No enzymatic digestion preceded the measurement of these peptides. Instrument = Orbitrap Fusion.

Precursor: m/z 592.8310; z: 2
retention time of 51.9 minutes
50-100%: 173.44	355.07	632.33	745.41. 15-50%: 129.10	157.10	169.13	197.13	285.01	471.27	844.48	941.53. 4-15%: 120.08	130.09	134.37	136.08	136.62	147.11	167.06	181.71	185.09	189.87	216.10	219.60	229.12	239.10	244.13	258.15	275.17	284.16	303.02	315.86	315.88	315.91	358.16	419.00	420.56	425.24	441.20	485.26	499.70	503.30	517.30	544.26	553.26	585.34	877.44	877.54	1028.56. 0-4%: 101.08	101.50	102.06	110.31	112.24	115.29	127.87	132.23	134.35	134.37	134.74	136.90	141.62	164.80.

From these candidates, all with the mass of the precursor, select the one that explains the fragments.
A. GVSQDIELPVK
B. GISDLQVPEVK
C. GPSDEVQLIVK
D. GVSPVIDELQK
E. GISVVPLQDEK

Candidate D. Matched b and y ions: 6 for A, 2 for B, 1 for C, 11 for D and 3 for E.

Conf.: 99%
Interpreted peaks: y(1) = 147.11; y(2) = 275.17; y(4) = 517.30; y(5) = 632.33; y(6) = 745.41; y(7) = 844.48; y(8) = 941.53; y(8)^2 = 471.27; y(9) = 1028.56; b(2) = 157.10; b(3) = 244.13; y(1)-17 = 130.09; y(2)-17 = 258.15; a(2) = 129.10; internal PV-28 = 169.13; internal SP = 185.09; internal PV = 197.13; internal ID = 229.12; internal VSP = 284.16; internal IDE = 358.16; internal PVID = 425.24; Imm-E = 102.06